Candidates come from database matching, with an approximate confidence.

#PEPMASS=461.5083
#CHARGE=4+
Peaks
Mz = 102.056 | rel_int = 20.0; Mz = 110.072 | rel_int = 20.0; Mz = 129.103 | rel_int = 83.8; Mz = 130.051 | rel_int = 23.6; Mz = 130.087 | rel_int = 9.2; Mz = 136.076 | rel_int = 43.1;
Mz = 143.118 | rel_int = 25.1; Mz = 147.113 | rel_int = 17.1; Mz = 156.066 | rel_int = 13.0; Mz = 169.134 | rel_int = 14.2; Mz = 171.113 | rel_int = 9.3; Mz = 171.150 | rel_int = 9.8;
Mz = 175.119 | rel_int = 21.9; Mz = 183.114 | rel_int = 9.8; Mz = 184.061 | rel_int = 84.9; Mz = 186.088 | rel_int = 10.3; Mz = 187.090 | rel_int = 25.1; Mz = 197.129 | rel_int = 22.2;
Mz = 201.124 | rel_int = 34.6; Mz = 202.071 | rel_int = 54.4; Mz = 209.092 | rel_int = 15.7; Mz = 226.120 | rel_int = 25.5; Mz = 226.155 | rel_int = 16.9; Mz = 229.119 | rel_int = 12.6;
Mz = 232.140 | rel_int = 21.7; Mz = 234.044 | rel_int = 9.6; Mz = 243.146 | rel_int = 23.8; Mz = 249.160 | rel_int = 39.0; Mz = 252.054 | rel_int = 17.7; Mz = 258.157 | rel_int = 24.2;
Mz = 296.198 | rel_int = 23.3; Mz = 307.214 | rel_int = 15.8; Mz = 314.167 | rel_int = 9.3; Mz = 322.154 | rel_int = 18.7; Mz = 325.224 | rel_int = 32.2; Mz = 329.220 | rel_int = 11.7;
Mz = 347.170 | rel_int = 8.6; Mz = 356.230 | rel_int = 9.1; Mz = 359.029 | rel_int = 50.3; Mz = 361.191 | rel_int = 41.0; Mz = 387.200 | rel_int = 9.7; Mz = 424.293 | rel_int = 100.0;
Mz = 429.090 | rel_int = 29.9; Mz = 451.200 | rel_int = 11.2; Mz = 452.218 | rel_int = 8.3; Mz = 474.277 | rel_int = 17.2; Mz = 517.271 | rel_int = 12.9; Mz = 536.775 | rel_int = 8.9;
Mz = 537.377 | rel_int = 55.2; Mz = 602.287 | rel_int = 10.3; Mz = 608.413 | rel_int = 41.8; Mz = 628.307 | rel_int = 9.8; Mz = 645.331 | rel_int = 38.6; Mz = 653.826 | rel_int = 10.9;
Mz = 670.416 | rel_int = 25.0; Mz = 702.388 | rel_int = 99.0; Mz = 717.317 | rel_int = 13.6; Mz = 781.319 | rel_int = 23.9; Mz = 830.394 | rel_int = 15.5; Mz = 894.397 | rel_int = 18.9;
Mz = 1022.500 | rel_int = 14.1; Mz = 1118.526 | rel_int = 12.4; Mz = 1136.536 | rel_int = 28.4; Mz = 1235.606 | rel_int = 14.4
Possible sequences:
#1 KPVVLAVNKLDNTEM(ox)R | 0.99
PTMs: oxidation on M15
Calculated mass: 1842.0033 Da
Matched intensity: 34%
Source protein: GTPase Der (der, P50743)
Location: 112-127
Organism: Bacillus subtilis
Measured neutral mass: 1842.004 Da
Assigned peaks:
* 102.056 = E immonium
* 175.119 = y1
* 226.155 = b2
* 258.157 = y2-CH4SO
* 296.198 = b6-NH3++
* 307.214 = b3-H2O
* 322.154 = y2
* 325.224 = b3
* 356.230 = NKL internal
* 387.200 = y3-CH4SO
* 424.293 = b4
* 451.200 = y3
* 537.377 = b5
* 602.287 = y5-CH4SO
* 608.413 = b6
* 653.826 = y11++
* 717.317 = y6-CH4SO
* 781.319 = y6
* 894.397 = y7
* 1022.500 = y8
* 1118.526 = y9-H2O
* 1136.536 = y9
* 1235.606 = y10

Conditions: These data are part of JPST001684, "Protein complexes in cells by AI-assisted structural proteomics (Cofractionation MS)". Organism of origin: Bacillus subtilis subsp. subtilis str. 168. Conditions of this sample: strain: 168. The enzyme used for digestion was trypsin. MS instrument: Q Exactive.